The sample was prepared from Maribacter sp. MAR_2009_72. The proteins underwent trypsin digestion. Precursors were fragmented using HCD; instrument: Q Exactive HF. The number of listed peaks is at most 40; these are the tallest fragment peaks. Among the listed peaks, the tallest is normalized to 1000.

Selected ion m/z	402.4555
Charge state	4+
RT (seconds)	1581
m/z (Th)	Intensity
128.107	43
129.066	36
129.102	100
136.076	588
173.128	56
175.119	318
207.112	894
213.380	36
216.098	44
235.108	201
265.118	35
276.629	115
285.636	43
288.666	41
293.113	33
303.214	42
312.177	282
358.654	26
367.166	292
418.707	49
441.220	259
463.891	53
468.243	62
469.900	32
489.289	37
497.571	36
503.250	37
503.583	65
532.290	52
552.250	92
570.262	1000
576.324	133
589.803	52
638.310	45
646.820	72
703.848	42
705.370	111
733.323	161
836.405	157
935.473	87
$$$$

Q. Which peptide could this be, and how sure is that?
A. VTNNDKVMESWKR (0.99)

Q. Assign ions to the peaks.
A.
a2 173.128
y1 175.119
y4^2 288.666
y2 303.214
y6^2 418.707
y7^2 468.243
y3 489.289
y12^3 503.250
y12^3 isotope 503.583
y8^2 532.290
y4 576.324
y9^2 589.803
y10-NH3^2 638.310
y10^2 646.820
y11^2 703.848
y5 705.370
y6 836.405
y7 935.473

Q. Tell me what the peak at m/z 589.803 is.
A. mz=589.803; ion=y9^2; description=the last 9 residues (DKVMESWKR), charge 2+

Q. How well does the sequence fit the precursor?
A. Computed m/z 402.4556, giving -0.3 ppm error.

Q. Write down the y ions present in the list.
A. y1, y2, y3, y4, y5, y6, y7, y8, y9, y10, y11 and y12.